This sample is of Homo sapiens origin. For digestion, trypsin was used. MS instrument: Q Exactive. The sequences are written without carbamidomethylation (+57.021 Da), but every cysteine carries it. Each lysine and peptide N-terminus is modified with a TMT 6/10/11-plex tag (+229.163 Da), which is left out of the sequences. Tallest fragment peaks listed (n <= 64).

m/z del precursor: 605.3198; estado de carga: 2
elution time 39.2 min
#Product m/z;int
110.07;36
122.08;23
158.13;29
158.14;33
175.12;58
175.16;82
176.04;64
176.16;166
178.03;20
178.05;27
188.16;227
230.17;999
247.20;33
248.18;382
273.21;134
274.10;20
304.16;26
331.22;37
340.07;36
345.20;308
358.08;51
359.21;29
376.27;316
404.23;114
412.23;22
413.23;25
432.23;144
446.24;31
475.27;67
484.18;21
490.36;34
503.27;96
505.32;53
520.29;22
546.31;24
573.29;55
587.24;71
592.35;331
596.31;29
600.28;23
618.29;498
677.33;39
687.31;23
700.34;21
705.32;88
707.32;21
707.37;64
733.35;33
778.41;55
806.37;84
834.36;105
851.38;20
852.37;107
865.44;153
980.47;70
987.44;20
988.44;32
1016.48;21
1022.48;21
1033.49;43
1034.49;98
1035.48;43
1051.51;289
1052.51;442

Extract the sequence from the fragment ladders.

Precursor (2+) at m/z 605.3198: neutral mass 1208.625 Da.

y series read C-terminus first; origin at water plus a proton (19.018):
y1 376.27: +357.25 = K(+229.16)
y2 505.32: +129.05 = E
y3 592.35: +87.03 = S
y4 707.37: +115.02 = D
y5 778.41: +71.04 = A
y6 865.44: +87.03 = S
Remainder from the last y ion to MH+: 344.19 = D with the terminal +229.16

From the N-terminus, the b series, with one proton (1.007) as its origin:
b1 345.20: +344.19 = D with the terminal +229.16
b2 432.23: +87.03 = S
b3 503.27: +71.04 = A
b4 618.29: +115.02 = D
b5 705.32: +87.03 = S
b6 834.36: +129.04 = E
From the final b ion to the full peptide (MH+, water subtracted): 357.26 = K(+229.16)

DSADSEK, calculated mass 1208.629 Da, is the peptide that was matched.

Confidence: 0.99
Marked peaks:
intact tag	230.17
SAD internal	274.10
b1	345.20
y1	376.27
a2	404.23
b2	432.23
a3	475.27
b3	503.27
y2	505.32
y3	592.35
p-H2O 2+	596.31
b4-H2O	600.28
b4	618.29
a5	677.33
b5-H2O	687.31
b5	705.32
y4	707.37
y5	778.41
a6	806.37
b6	834.36
y6	865.44